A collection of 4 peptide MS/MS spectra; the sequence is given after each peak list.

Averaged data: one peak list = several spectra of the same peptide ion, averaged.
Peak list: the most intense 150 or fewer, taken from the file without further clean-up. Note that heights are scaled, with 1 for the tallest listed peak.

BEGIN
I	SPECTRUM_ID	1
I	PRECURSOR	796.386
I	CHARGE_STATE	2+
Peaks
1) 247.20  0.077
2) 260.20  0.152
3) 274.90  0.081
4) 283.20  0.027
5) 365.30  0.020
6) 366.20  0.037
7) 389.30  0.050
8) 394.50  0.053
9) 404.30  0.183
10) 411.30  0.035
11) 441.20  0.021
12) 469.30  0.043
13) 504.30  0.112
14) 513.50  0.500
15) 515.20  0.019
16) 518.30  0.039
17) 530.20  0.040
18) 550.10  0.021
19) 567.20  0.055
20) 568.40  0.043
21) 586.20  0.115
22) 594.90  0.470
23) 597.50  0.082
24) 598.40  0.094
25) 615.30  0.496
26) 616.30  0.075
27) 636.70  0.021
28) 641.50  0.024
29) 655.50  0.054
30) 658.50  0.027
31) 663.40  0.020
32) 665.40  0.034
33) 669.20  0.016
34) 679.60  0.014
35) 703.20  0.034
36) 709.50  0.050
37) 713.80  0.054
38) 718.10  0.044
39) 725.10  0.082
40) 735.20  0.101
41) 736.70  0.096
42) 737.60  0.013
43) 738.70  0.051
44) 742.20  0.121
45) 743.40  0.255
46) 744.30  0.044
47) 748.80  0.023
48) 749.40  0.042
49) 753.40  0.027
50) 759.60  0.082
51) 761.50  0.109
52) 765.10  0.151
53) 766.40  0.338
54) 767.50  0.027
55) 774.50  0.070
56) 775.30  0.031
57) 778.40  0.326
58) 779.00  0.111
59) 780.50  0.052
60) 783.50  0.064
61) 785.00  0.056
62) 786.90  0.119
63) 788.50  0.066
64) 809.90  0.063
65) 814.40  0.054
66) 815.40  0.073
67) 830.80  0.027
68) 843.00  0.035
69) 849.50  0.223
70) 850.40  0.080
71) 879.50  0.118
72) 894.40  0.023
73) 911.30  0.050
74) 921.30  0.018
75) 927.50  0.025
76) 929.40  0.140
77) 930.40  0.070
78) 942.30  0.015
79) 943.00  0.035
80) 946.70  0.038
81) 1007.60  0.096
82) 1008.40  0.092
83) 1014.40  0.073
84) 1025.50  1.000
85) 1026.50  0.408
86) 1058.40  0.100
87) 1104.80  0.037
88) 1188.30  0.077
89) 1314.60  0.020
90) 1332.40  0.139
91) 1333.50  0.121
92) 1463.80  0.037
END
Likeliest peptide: Q[Gln->pyro-Glu]YEYPNAKPEELK - 99%
Molecular formula: C73H106N16O24
Calculated monoisotopic mass: 1590.7566 Da
Explained intensity: 57%
From protein: tRNA (carboxymethyluridine(34)-5-O)-methyltransferase (trm9, Q10224)
Residues: 166-178
Residues whose order the peaks leave open: Q1-Y2, P5-N6, L12-K13
Explained peaks: 260.20 y2, 389.30 y3, 518.30 y4, 615.30 y5, 743.40 y6, 814.40 y7, 1025.50 y9, 513.50 y9^2+, 594.90 y10^2+, 274.90 b2, 404.30 b3, 567.20 b4, 778.40 b6, 849.50 b7, 1332.40 b11, 598.40 y5-NH3, 1007.60 y9-H2O, 504.30 y9-H2O^2+, 1463.80 y12-NH3, 550.10 b4-NH3, 1314.60 b11-H2O, 247.20 a2, 616.30 y5 M+1, 744.30 y6 M+1, 850.40 b7 M+1, 1026.50 y9 M+1, 1333.50 b11 M+1

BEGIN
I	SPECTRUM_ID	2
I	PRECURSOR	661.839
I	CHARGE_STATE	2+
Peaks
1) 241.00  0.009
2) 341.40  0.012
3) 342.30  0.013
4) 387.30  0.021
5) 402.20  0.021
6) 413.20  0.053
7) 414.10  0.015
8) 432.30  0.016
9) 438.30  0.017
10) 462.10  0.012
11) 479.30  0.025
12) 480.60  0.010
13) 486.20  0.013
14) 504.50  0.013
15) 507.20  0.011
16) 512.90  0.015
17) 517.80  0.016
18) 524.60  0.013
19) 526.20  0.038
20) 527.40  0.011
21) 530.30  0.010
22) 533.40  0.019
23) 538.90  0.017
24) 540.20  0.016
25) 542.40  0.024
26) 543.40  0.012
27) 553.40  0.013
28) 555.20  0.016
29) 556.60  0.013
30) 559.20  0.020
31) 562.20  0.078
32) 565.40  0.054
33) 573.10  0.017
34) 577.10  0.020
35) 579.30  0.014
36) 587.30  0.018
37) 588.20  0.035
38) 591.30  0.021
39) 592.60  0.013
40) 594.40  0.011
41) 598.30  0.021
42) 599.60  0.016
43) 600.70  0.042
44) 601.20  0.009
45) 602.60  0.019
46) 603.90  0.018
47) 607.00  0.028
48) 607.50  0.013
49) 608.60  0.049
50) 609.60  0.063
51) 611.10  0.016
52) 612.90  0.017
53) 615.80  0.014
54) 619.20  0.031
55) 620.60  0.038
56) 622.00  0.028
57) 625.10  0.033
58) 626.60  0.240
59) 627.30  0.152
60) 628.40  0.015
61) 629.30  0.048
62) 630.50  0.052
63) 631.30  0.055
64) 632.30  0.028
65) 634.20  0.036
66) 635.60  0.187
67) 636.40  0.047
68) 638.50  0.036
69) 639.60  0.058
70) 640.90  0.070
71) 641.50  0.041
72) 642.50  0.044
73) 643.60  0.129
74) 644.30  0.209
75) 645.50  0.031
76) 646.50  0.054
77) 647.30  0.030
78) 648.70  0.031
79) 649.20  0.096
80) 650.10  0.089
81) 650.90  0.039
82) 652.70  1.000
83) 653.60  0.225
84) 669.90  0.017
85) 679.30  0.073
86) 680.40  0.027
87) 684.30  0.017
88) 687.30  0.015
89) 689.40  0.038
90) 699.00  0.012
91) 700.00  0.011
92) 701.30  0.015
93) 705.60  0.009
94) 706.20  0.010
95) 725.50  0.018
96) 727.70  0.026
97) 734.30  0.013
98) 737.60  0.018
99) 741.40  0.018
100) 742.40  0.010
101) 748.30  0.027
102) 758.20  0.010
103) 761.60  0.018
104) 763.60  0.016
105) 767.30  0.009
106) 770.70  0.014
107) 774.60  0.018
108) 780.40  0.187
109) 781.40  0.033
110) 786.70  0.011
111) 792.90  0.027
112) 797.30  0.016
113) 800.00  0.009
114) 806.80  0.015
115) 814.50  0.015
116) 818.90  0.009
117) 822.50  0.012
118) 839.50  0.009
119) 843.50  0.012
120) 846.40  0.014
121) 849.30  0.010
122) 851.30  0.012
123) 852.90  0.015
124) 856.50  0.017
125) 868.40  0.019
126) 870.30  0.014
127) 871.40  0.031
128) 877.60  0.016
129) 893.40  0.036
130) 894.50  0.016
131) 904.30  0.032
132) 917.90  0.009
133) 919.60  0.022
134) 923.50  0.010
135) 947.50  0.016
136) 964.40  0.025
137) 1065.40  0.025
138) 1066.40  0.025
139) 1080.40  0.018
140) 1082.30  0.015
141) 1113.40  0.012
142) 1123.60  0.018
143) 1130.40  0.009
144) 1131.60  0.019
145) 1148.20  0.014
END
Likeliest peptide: QETALTNYNLR - 99%
Molecular formula: C56H91N17O20
Calculated monoisotopic mass: 1321.6626 Da
Explained intensity: 34%
From protein: Galactokinase (gal1, Q9HDU2)
Residues: 259-269
Residues whose order the peaks leave open: Q1-T3, A4-L5, Y8-R11
Explained peaks: 565.40 y4, 679.30 y5, 780.40 y6, 964.40 y8, 644.30 b6, 413.20 b4-NH3, 526.20 b5-NH3, 627.30 b6-NH3, 904.30 b8-NH3, 652.70 p-H2O^2+, 414.10 b4-NH3 M+1, 628.40 b6-NH3 M+1, 680.40 y5 M+1, 781.40 y6 M+1

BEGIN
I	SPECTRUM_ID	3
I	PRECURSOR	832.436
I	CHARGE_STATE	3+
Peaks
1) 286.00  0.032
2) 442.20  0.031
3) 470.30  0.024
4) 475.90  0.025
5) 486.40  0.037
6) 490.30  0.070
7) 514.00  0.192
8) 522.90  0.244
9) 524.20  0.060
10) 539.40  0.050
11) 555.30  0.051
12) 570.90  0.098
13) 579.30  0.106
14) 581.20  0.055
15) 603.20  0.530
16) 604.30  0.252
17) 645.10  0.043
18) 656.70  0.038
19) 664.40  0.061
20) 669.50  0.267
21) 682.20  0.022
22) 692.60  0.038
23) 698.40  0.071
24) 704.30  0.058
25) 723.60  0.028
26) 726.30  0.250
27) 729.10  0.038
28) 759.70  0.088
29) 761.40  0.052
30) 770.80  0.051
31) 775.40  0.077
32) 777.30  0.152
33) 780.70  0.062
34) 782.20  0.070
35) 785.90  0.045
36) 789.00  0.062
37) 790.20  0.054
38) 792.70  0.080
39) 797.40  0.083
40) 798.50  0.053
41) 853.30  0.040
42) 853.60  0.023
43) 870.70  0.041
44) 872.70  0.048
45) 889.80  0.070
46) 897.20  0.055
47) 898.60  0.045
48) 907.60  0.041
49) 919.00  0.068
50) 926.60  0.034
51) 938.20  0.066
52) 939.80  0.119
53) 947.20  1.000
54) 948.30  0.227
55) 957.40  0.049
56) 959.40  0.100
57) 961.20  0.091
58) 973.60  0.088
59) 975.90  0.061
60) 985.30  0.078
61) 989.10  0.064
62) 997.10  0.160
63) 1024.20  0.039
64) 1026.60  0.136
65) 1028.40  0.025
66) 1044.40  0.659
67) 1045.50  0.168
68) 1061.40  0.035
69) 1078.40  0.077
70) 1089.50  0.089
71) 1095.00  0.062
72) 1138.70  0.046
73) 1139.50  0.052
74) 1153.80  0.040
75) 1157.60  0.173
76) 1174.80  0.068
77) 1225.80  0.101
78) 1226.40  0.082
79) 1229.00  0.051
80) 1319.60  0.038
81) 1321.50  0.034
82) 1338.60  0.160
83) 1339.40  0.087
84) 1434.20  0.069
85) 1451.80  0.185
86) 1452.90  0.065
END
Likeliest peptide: LSVGEITDPISLILPENTPPM[Oxidation]DK - 90%
Molecular formula: C110H183N25O38S
Calculated monoisotopic mass: 2494.2877 Da
Explained intensity: 50%
From protein: Multisubstrate pseudouridine synthase 7 (pus7, O74343)
Residues: 163-185
Residues whose order the peaks leave open: L1-T7, D8-P9, I10-S11, P15-N17, P19-K23
Explained peaks: 603.20 y5, 704.30 y6, 1044.40 y9, 522.90 y9^2+, 1157.60 y10, 579.30 y10^2+, 692.60 y12^2+, 792.70 y14^2+, 898.60 y16^2+, 1225.80 b12, 1338.60 b13, 1451.80 b14, 726.30 b14^2+, 1089.50 y20-H2O^2+, 797.40 b8-H2O, 947.20 b18^2+ or y8, 604.30 y5 M+1, 798.50 b8-H2O M+1, 1045.50 y9 M+1, 1339.40 b13 M+1, 1452.90 b14 M+1

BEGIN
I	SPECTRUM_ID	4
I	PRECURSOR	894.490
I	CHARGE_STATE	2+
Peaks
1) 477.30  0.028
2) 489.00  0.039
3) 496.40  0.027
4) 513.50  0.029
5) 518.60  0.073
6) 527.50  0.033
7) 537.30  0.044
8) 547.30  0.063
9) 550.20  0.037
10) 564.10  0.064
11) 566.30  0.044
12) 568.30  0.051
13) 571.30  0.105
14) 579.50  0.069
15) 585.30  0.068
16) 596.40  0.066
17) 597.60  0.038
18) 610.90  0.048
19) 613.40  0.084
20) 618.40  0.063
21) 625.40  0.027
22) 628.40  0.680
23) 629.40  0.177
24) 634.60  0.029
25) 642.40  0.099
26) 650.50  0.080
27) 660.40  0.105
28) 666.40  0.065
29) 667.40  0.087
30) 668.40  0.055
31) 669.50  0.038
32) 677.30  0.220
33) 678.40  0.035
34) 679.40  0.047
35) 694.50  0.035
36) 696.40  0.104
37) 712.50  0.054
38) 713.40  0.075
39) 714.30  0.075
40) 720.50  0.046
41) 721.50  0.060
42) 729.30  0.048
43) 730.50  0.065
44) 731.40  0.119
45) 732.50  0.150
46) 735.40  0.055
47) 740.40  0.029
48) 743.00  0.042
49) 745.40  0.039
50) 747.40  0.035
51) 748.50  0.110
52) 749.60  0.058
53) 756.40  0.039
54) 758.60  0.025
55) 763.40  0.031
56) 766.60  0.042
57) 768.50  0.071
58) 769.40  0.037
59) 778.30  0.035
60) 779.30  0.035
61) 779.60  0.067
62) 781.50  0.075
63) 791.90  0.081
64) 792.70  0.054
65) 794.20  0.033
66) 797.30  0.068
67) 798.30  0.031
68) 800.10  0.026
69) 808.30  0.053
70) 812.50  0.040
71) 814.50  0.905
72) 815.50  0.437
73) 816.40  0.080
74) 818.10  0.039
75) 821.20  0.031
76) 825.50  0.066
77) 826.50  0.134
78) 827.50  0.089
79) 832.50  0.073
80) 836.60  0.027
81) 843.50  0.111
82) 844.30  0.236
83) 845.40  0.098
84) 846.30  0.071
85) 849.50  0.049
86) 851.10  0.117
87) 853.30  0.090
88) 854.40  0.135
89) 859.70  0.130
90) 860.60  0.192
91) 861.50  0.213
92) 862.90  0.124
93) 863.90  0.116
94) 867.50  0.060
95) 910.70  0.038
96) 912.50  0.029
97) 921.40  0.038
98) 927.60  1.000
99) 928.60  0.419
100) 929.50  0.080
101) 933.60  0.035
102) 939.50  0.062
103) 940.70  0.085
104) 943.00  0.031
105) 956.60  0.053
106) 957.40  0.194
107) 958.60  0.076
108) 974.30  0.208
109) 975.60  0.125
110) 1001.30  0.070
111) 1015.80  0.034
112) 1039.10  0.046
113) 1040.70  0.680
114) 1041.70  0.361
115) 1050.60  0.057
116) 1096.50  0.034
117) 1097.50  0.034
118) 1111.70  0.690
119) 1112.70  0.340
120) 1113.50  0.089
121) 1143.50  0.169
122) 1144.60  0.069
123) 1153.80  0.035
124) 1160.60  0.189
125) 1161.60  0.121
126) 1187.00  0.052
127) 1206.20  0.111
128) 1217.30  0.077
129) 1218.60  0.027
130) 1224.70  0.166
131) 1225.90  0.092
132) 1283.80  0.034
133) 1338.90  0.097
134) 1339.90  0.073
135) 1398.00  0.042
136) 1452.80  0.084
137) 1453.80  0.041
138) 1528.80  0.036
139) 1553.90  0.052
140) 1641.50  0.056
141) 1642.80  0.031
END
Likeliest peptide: M[Oxidation]STNNLAIIWGPTIIK - 99%
Molecular formula: C81H134N20O23S
Calculated monoisotopic mass: 1786.9651 Da
Explained intensity: 53%
From protein: Probable Rho-GTPase-activating protein 7 (rga7, O94466)
Residues: 652-667
Residues whose order the peaks leave open: M1-S2, P12-I14, I15-K16
Explained peaks: 571.30 y5, 628.40 y6, 814.50 y7, 927.60 y8, 1040.70 y9, 1111.70 y10, 1224.70 y11, 1338.90 y12, 1452.80 y13, 1553.90 y14, 677.30 b6, 861.50 b8, 1160.60 b10, 1528.80 b14, 660.40 b6-NH3, 731.40 b7-NH3, 843.50 b8-H2O, 956.60 b9-H2O, 957.40 b9-NH3, 1143.50 b10-NH3, 629.40 y6 M+1, 678.40 b6 M+1, 815.50 y7 M+1, 928.60 y8 M+1, 958.60 b9-NH3 M+1, 1041.70 y9 M+1, 1112.70 y10 M+1, 1144.60 b10-NH3 M+1, 1161.60 b10 M+1, 1339.90 y12 M+1, 1453.80 y13 M+1

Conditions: This one is from Schizosaccharomyces pombe. Fragmentation was done with CID. Fragment m/z values are accurate only to about 0.5.